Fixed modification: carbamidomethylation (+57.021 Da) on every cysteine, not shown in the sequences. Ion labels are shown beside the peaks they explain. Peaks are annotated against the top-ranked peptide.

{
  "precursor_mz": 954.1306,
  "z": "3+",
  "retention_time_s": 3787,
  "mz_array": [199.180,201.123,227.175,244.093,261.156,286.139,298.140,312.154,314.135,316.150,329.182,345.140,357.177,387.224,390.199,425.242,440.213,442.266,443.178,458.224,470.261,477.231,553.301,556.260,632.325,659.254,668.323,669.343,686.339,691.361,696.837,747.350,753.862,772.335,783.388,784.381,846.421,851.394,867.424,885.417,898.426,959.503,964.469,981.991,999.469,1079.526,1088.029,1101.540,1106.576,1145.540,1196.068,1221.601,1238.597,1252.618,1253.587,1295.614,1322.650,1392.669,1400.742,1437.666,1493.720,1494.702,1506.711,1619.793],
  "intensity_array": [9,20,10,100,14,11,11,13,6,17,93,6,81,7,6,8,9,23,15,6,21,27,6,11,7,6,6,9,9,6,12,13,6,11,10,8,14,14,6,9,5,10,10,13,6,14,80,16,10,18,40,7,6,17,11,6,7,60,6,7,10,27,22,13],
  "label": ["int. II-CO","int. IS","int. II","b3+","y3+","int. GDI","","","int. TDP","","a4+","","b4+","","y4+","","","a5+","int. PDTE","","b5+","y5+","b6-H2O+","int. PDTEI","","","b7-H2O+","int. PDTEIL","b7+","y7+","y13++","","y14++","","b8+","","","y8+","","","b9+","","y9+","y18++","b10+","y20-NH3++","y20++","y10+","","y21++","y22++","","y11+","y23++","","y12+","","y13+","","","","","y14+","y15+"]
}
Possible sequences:
  AGDIITDPDTEILNPGHHICTISEGGK, 0.99
Molecular formula: C121H194N34O44S | Theoretical neutral mass: 2859.3709 Da | Precursor mass error: -0.3 ppm | Share of listed intensity explained: 78% | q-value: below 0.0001 | Protein: DNA-directed RNA polymerase subunit alpha (rpoA, Q1D748) | Organism: Myxococcus xanthus | Observed mass: 2859.370 Da

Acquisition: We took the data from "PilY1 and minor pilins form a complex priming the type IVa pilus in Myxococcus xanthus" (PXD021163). The sample derives from Myxococcus xanthus DK 1622. Cleaved with trypsin. Measured on Q Exactive.